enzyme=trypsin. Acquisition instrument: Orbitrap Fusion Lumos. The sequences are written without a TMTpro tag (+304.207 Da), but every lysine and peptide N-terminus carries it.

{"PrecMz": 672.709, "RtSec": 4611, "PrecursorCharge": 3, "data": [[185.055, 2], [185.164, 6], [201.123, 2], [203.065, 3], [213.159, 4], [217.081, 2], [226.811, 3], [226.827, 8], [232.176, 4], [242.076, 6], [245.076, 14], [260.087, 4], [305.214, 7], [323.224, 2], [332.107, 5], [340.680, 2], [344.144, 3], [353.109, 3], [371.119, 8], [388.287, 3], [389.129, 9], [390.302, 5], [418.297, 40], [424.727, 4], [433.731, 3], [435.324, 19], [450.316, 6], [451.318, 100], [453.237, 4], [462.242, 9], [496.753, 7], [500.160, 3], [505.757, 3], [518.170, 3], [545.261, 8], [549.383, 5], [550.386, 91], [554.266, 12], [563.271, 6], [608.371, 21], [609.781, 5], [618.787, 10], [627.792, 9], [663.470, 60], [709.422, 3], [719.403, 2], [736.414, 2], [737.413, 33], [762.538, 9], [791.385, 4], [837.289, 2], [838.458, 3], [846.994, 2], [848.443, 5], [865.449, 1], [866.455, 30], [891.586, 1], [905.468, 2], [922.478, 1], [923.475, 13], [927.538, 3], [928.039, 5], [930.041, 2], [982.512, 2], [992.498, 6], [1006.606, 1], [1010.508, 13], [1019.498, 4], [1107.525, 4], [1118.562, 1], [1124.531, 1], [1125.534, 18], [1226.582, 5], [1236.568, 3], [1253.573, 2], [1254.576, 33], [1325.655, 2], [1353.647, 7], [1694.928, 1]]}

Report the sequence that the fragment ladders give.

The precursor at m/z 672.709, charge 3+, has a neutral mass of 2015.105 Da.

y ladder, starting at 19.018 for water plus a proton, read from the C-terminus:
y1 451.318: +432.300 = K(+304.21)
y2 550.386: +99.068 = V
y3 663.470: +113.084 = L/I
y4 762.538: +99.068 = V
y5 891.586: +129.048 = E
y6 1006.606: +115.020 = D
Gap from the last y ion to MH+: 1009.51 = an unassigned stretch

b series (read from the N-terminus; start 1.007, a proton):
b1 418.297: +417.290 = L/I with the terminal +304.21
b2 608.371: +190.074 = W(+3.99)
b3 737.413: +129.042 = E
b4 866.455: +129.042 = E
b5 923.475: +57.020 = G
b6 1010.508: +87.033 = S
b7 1125.534: +115.026 = D
b8 1254.576: +129.042 = E
b9 1353.647: +99.071 = V
Whole peptide (MH+, less water) minus the last b ion: 644.45 = an unassigned stretch

The peptide IW[+3.9949]EEGSDEVLVK is the match, with a theoretical mass of 2015.107 Da. Telling L from I takes more than these masses.

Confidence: fairly confident, 90%
Peaks accounted for: y1 451.318 | y2 550.386 | y3 663.470 | b1 418.297 | b3 737.413 | b8 1254.576 | b4 866.455 | b2 608.371 | b7 1125.534 | internal DE 245.076 | b5 923.475 | b6 1010.508 | y4 762.538 | internal EGSD 389.129 | b9 1353.647 | cleaved tag 305.214 | internal VL-CO 185.164 | b6-H2O 992.498 | internal GSD-H2O 242.076 | a8 1226.582 | a1 390.302 | b4-H2O 848.443 | internal SDE 332.107 | internal VL 213.159 | internal GSD 260.087 | b7-H2O 1107.525 | a3 709.422 | a4 838.458 | internal DEV 344.144 | b8-H2O 1236.568 | internal SD 203.065 | internal DE-CO 217.081 | a9 1325.655 | a6 982.512 | b5-H2O 905.468 | internal SD-H2O 185.055 | b3-H2O 719.403 | y6 1006.606 | y5 891.586